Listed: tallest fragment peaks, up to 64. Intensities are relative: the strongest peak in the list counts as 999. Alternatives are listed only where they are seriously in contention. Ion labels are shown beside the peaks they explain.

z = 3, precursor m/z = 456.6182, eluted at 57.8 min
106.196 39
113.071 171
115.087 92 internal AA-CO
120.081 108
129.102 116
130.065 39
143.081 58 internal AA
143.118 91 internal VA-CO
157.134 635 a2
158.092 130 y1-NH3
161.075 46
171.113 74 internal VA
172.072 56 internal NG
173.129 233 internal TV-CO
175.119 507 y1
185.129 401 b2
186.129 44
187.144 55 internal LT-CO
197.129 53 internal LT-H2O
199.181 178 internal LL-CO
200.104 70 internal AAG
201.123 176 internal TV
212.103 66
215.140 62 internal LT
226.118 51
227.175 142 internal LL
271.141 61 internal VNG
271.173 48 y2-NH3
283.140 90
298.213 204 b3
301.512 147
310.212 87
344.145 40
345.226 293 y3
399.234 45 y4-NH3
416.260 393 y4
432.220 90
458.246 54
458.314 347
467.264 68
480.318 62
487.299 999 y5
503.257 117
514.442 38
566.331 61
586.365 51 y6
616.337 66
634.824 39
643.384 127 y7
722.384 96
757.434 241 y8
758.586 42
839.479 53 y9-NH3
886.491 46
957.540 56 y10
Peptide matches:
1. ALLLTVNGVAAGLR (99%)
Elemental formula: C61H110N18O17
Matched intensity: 72%
Cleavages seen: 10 of 13
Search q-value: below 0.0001
Taxon: Streptomyces peucetius
Measured neutral mass: 1366.833 Da
Stretches of unproven order: A1-L2, T5-V6, G12-L13

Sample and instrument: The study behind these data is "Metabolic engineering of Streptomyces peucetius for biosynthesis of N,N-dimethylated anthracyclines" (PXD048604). Organism: Streptomyces peucetius subsp. caesius. Protease used: trypsin. Instrument used: Q Exactive HF. Fragmentation used: HCD.